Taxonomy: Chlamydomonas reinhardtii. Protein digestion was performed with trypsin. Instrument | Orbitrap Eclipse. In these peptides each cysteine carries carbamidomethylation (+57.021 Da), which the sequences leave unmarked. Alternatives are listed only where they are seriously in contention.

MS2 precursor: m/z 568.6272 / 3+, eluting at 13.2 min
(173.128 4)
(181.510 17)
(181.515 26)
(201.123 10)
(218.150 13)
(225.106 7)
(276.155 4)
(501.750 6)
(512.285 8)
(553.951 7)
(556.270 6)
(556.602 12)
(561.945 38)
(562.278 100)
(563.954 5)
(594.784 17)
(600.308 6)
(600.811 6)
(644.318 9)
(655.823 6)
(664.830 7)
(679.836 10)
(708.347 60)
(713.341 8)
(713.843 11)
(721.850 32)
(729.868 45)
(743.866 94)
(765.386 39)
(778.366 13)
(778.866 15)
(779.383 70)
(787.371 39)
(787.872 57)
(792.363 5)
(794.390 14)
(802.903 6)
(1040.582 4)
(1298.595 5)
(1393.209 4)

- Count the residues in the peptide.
  Peptide length = 17 residues.

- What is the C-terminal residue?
  The residue is lysine (K).

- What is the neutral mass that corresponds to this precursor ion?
  1702.860 Da, where the mass equals 3 times (m/z − 1.00728).

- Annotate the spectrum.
  218.15 = y2 | 802.90 = y16^2 | 201.12 = b2 | 501.75 = b9^2 | 594.78 = b11^2 | 644.32 = b12^2 | 679.84 = b13^2 | 708.35 = b14^2 | 743.87 = b15^2 | 779.38 = b16^2 | 794.39 = y16-NH3^2 | 173.13 = a2

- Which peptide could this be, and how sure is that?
  VTSGSRREEGEVAGAAK (very high)

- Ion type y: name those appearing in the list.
  y2 and y16.

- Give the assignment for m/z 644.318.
  Ion b12^2 is the peak at m/z 644.318: the first 12 residues (VTSGSRREEGEV), charge 2+.